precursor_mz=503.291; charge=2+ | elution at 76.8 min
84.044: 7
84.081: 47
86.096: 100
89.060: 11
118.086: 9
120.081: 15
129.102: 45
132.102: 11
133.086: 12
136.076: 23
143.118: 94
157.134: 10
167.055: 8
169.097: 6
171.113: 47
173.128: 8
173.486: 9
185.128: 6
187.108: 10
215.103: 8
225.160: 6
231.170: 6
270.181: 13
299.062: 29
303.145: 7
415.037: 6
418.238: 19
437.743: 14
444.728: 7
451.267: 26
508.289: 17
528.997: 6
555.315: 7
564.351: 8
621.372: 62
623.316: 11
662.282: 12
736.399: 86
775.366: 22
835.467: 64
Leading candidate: GIVDGIYRL (confidence 0.99)
Mods: none; Chemical formula: C46H76N12O13; Calculated mass: 1004.5655 Da; Share of listed intensity explained: 65%; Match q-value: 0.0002; Neutral mass: 1004.567 Da
Identified fragments: [(86.096, "imm L/I"), (132.102, "y(1)"), (136.076, "imm Y"), (143.118, "a(2)"), (171.113, "b(2)"), (187.108, "internal VD-CO"), (215.103, "internal VD"), (270.181, "b(3)"), (418.238, "y(7)(2+)"), (437.743, "b(8)(2+)"), (451.267, "y(3)"), (555.315, "b(6)"), (564.351, "y(4)"), (621.372, "y(5)"), (736.399, "y(6)"), (835.467, "y(7)")]

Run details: The material is from Homo sapiens. Sample conditions: run type: fraction series; strain: SK-N-MC expressing HLA-A*02:01; material: cells; health: Ewing sarcoma; treatment: interferon gamma; dose: 100 IU/mL; time: 24 h; extract: HLA class I peptides (bb7.2 immunoprecipitation); fraction: 4. Prep note: protease digestion skipped. Run on Orbitrap Fusion, fragmented with HCD.